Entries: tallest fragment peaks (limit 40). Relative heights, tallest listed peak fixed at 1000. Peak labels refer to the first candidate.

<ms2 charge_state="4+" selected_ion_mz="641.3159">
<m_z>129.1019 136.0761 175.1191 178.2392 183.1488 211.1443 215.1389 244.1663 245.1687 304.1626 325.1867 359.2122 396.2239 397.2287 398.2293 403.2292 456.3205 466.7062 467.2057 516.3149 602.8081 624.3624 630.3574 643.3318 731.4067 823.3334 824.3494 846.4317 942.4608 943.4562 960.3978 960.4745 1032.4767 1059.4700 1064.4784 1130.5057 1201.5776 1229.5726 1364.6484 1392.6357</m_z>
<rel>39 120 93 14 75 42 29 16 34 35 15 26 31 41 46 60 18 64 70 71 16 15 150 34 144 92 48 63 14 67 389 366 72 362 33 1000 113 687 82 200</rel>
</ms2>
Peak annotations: y1 = 175.1191, y2 = 304.1626, y3 = 403.2292, y4 = 516.3149, y5 = 630.3574, y6 = 731.4067, y7 = 846.4317, y8 = 960.4745, b7 = 823.3334, b8 = 960.3978, b9 = 1059.4700, b10 = 1130.5057, b11 = 1229.5726, b12 = 1392.6357, y8-18 = 942.4608, y8-17 = 943.4562, a11 = 1201.5776, a12 = 1364.6484, internal PI-28 = 183.1488, internal PI = 211.1443, internal PIN = 325.1867, imm. Y = 136.0761
Candidate: MRYEAGDHVAVYPINDTNLVER (prob. 99%)
Chemical formula: C111H172N32O36S | Cleavages seen: 14 of 21 | Observed mass: 2561.234 Da | Residues the ladder does not order: M1-D7, P13-I14

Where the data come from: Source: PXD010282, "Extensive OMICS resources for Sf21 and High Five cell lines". Species listed for the study: Spodoptera frugiperda and Trichoplusia ni. Sample details: strain: High Five; material: cells; extract: tryptic peptides, high pH reversed-phase prefractionated; method: MaxQuant Andromeda peak list, HCD FTMS. Cleaved with trypsin. Charge deconvolution was applied to those fragments whose charge was readable.